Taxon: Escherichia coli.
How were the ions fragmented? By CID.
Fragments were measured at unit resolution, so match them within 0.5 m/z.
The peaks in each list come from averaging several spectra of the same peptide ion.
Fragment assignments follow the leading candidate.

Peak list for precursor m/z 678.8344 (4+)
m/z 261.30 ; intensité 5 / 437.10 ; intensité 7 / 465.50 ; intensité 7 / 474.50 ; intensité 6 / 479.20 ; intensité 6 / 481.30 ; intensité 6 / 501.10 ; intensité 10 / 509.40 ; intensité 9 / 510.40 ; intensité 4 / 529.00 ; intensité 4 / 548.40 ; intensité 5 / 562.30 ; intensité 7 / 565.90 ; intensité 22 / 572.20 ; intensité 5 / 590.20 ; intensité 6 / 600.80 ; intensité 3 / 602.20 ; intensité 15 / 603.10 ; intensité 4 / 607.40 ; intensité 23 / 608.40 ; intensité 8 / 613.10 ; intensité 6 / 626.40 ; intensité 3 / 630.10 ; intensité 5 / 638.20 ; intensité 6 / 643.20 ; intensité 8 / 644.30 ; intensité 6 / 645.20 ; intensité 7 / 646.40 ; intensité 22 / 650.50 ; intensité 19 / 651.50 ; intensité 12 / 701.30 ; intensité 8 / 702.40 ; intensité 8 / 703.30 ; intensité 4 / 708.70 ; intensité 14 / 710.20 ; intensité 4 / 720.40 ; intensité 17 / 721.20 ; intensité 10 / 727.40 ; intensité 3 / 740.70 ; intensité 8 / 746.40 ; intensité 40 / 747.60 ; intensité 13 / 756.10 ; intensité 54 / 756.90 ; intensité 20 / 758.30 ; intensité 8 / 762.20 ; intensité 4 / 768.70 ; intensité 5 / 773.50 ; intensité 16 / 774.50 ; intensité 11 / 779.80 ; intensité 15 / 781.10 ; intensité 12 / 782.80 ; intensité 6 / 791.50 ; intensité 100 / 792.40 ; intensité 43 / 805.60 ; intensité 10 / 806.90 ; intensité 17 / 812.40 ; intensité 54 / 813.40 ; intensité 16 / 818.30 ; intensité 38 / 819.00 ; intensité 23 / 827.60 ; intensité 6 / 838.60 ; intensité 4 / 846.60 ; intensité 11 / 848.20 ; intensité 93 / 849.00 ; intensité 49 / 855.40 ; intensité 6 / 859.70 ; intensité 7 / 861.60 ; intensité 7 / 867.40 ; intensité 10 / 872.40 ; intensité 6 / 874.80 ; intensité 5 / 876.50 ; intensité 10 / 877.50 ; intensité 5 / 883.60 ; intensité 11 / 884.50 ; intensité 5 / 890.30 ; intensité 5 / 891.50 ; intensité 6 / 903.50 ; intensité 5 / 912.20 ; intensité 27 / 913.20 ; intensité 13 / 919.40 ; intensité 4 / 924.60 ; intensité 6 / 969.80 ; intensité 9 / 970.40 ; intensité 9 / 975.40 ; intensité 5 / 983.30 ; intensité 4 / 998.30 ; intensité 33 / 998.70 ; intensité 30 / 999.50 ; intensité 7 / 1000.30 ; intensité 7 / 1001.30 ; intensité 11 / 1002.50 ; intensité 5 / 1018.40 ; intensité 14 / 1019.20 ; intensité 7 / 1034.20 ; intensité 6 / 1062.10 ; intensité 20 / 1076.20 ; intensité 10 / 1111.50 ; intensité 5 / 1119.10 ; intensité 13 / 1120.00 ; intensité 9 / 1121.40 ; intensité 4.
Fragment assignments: 562.30 = y4+; 607.40 = y10++; 720.40 = y12++; 756.10 = y13++; 791.50 = y14++; 565.90 = y15+++; 883.60 = y16++; 912.20 = y17++; 969.80 = y18++; 998.30 = y19++; 1062.10 = y21++; 708.70 = y21+++; 1119.10 = y22++; 746.40 = y22+++; 818.30 = y24+++; 590.20 = b5+; 890.30 = b9+; 1018.40 = b11+; 819.00 = b17++; 876.50 = b18++; 1076.20 = b22++; 572.20 = b5-H2O+; 701.30 = b7-NH3+; 758.30 = b8-NH3+; 872.40 = b9-H2O+; 1001.30 = b11-NH3+; 848.20 = y15++ or y7+; 867.40 = y25+++ or b18-H2O++
Best candidate: IM(+15.99)NTNGAGDGALAALLHDITANSYHR
P(correct): 0.99
Monoisotopic mass: 2711.3086 Da
Cleavages seen: 15 of 25
Protein: Guanosine-inosine kinase (gsk, P0AEW6)
Location: 350-375
Order not fixed by the main ion series: I1-M2, N3-T4, G6-A7, I19-N22, S23-R26